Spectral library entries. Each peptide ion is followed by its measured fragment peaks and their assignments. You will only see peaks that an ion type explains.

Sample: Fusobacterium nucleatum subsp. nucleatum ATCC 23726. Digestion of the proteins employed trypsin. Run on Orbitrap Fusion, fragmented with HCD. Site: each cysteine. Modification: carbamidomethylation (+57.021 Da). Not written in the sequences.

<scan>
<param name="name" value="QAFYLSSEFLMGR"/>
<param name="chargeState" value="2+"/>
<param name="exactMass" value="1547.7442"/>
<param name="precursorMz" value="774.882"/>
<mass>136.076 172.108 175.119 182.093 183.077 200.103 201.124 219.113 232.141 283.145 311.137 329.162 330.146 346.155 347.173 363.182 382.178 390.200 451.184 476.266 492.226 493.211 623.335 752.378 839.411 1039.527 1202.591 1349.659</mass>
<ab>999 262 162 341 120 342 67 107 128 196 305 190 221 67 423 116 70 276 77 96 103 71 245 104 338 757 503 391</ab>
<ann>"Y immonium" "a2+" "y1+" "b2-H2O+" "b2-NH3+" "b2+" "internal LS" "internal AF" "y2+" "internal FY-CO" "internal FY" "b3-H2O+" "b3-NH3+" "y3-NH3+" "b3+" "y3+" "internal AFY" "internal EFL" "internal SSEF" "y4+" "b4-H2O+" "b4-NH3+" "y5+" "y6+" "y7+" "y9+" "y10+" "y11+"</ann>
</scan>
Match confidence: high

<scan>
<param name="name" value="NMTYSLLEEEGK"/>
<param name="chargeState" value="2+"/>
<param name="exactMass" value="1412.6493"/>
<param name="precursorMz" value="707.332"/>
<mass>129.102 130.086 136.076 147.113 173.129 186.124 201.124 204.135 215.139 218.096 227.176 229.065 233.095 237.124 241.082 243.134 246.091 251.103 259.093 265.119 315.167 329.129 330.113 333.178 347.140 444.210 462.221 573.254 591.265 704.349 817.432 904.466 1067.528 1168.577</mass>
<ab>957 162 999 262 121 535 226 398 302 581 100 241 115 263 148 288 541 132 107 146 286 350 101 245 167 229 318 121 402 423 175 442 266 229</ab>
<ann>"y1-H2O+" "y1-NH3+" "Y immonium" "y1+" "internal SL-CO" "y2-H2O+" "internal SL" "y2+" "internal LE-CO" "a2+" "internal LL" "b2-NH3+" "internal MT" "internal TY-CO" "internal EE-H2O" "internal LE" "b2+" "internal YS" "internal EE" "internal TY" "y3-H2O+" "b3-H2O+" "b3-NH3+" "y3+" "b3+" "y4-H2O+" "y4+" "y5-H2O+" "y5+" "y6+" "y7+" "y8+" "y9+" "y10+"</ann>
</scan>
Match confidence: high

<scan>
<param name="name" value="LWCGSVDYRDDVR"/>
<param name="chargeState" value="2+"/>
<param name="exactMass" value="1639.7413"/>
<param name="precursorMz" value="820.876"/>
<mass>136.076 158.092 159.092 175.119 218.060 257.161 272.176 274.188 287.082 300.171 305.092 347.118 389.215 412.207 435.199 460.202 504.243 550.227 671.298 764.335 805.398 806.383 811.874 823.407 921.409 1020.476 1107.508 1164.530 1181.557 1252.542 1324.561 1341.587 1350.552 1367.569</mass>
<ab>29 27 76 161 14 50 101 999 12 82 30 11 70 98 19 20 18 154 29 24 15 51 12 58 28 15 15 53 20 42 61 10 15 307</ab>
<ann>"Y immonium" "y1-NH3+" "W immonium" "y1+" "internal CG" "y2-NH3+" "a2+" "y2+" "internal CGS-H2O" "b2+" "internal CGS" "internal WC" "y3+" "y6++" "internal DYR" "b3+" "y4+" "internal DYRD" "y11++" "y12++" "y6-H2O+" "y6-NH3+" "prec-H2O++" "y6+" "y7-NH3+" "y8-NH3+" "y9-NH3+" "y10-NH3+" "y10+" "b10+" "y11-NH3+" "y11+" "b11-NH3+" "b11+"</ann>
</scan>
Match confidence: high